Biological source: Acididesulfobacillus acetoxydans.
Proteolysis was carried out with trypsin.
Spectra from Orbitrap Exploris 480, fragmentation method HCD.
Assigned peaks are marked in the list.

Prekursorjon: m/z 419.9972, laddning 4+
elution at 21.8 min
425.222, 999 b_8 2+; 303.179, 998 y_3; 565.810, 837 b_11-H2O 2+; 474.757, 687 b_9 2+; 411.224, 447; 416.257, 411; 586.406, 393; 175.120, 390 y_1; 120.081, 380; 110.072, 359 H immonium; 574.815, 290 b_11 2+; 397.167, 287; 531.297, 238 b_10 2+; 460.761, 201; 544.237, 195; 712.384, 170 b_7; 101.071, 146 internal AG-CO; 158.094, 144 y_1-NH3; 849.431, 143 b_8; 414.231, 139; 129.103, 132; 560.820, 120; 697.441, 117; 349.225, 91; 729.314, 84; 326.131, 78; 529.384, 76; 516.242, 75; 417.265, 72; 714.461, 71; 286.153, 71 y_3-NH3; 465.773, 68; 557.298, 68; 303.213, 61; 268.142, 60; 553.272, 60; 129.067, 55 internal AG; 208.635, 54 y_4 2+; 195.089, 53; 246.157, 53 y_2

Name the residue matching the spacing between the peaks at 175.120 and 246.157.
The spacing of 71.037 matches alanine (A), whose residue mass is 71.037.

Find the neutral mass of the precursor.
A neutral mass of 1675.960 Da follows from (m/z − 1.00728) × 4.

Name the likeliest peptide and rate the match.
ALREAGNHVISILGAR
Estimated probability: 99%
Looks chimeric with: HGMAFQGLLKR, charge 3, m/z 419.90; its peaks: 195.089 -> b_2, 303.213 -> y_2, 326.131 -> b_3, 397.167 -> b_4, 529.384 -> y_4, 544.237 -> b_5, 586.406 -> y_5, 714.461 -> y_6, 729.314 -> b_7